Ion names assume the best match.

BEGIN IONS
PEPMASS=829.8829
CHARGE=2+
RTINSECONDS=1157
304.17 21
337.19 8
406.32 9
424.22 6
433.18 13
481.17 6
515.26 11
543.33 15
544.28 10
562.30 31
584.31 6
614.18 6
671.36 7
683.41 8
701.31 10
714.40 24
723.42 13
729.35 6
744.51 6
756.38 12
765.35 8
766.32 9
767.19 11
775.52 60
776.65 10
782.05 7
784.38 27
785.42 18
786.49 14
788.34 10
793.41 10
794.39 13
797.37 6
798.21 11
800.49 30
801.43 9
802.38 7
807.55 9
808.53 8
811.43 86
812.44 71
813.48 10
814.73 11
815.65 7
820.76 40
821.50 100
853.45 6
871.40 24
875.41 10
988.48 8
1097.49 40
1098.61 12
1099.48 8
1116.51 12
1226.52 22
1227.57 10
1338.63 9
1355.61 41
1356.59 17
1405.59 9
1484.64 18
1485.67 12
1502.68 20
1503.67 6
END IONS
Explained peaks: 304.17 = y2 | 433.18 = y3 | 562.30 = y4 | 788.34 = y6 | 875.41 = y7 | 988.48 = y8 | 1116.51 = y9 | 1405.59 = y11 | 1502.68 = y12 | 543.33 = b4 | 671.36 = b5 | 784.38 = b6 | 871.40 = b7 | 1097.49 = b9 | 1226.52 = b10 | 1355.61 = b11 | 1484.64 = b12 | 766.32 = b6-H2O | 853.45 = b7-H2O | 1338.63 = b11-NH3 | 515.26 = a4 | 756.38 = a6 | 820.76 = prec-H2O++ | 1098.61 = b9 isotope | 1356.59 = b11 isotope | 1485.67 = b12 isotope | 1503.67 = y12 isotope
Likeliest peptide: RPC(+57.02)EQISPEEEER
Estimated confidence: 0.99
PTMs: carbamidomethylation on C3; Elemental formula: C66H107N21O27S; Calculated monoisotopic mass: 1657.7366 Da; Error: +8.8 ppm; Bonds covered: 10 of 12; Measured neutral mass: 1657.751 Da

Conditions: Acquired on Orbitrap Fusion ETD with CID. The fragment scans are low resolution (about ±0.5 m/z). Origin: chemical peptide synthesis.